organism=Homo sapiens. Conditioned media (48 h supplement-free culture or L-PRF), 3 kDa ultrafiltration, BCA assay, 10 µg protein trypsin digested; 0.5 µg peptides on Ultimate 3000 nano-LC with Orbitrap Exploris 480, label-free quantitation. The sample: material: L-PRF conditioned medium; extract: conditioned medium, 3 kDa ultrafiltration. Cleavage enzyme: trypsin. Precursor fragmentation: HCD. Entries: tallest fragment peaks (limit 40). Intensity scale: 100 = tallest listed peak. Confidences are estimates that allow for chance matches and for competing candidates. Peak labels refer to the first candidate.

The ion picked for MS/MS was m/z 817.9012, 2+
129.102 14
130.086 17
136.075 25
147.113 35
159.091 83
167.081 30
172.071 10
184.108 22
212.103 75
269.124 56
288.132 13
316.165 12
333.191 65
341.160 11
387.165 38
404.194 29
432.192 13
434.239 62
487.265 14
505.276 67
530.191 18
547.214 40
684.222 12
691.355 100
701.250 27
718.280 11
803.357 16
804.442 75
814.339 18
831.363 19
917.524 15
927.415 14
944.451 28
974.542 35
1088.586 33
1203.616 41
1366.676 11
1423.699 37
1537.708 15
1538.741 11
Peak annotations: 147.11 (y1+), 333.19 (y2+), 434.24 (y3+), 505.28 (y4+), 691.36 (y5+), 804.44 (y6+), 917.52 (y7+), 974.54 (y8+), 1088.59 (y9+), 1203.62 (y10+), 1366.68 (y11+), 1423.70 (y12+), 212.10 (b2+), 269.12 (b3+), 432.19 (b4+), 547.21 (b5+), 718.28 (b7+), 831.36 (b8+), 944.45 (b9+), 129.10 (y1-H2O+), 130.09 (y1-NH3+), 316.17 (y2-NH3+), 487.27 (y4-H2O+), 530.19 (b5-NH3+), 701.25 (b7-NH3+), 814.34 (b8-NH3+), 927.42 (b9-NH3+), 184.11 (a2+), 404.19 (a4+), 172.07 (internal NG), 288.13 (internal TW), 136.08 (imm Y), 159.09 (imm W)
Candidate: PNGYDNGIIWATWK
Conf.: 99%
Other possibilities: n/a
Modified residues: none
Elemental formula: C77H107N19O21
Theoretical neutral mass: 1633.7889 Da
Precursor mass error: -0.6 ppm
Intensity explained: 89%
Cleavages seen: 12 of 13
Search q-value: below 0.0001
Protein: Fibrinogen gamma chain (FGG, P02679)
Taxon: Homo sapiens
Observed mass: 1633.788 Da
Residues whose order the peaks leave open: P1-N2